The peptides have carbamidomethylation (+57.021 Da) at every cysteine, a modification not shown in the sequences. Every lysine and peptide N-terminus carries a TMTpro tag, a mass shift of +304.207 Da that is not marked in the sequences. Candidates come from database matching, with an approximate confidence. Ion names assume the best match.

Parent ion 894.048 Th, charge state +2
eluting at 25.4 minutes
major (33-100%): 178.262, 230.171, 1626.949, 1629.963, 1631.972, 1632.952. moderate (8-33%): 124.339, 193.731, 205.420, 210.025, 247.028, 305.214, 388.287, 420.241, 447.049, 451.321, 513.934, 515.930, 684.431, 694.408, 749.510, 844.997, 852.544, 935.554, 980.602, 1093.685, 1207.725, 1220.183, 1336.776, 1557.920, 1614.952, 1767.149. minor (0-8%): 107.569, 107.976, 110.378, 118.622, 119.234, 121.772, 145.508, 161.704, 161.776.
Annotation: 451.32 = y1 +K, 694.41 = y3 +NE, 935.55 = y5 +QL, 684.43 = y6++ +K, 420.24 = b1 +D, 852.54 = b2 +K, 980.60 = b3 +Q, 1093.69 = b4 +L, 1207.73 = b5 +N, 1336.78 = b6 +E, 305.21 = cleaved tag
Peptide: DKQLNEK [probable]
Intensity explained: 30%; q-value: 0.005; Measured neutral mass: 1786.081 Da; Order taken from the database: none

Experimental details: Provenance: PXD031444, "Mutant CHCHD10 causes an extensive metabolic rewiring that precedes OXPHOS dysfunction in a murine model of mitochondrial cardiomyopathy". Derived from Mus musculus. Recorded for this sample: material: heart. The peptides come from proteins digested with trypsin. Mass spectrometer Orbitrap Fusion Lumos, fragmentation HCD.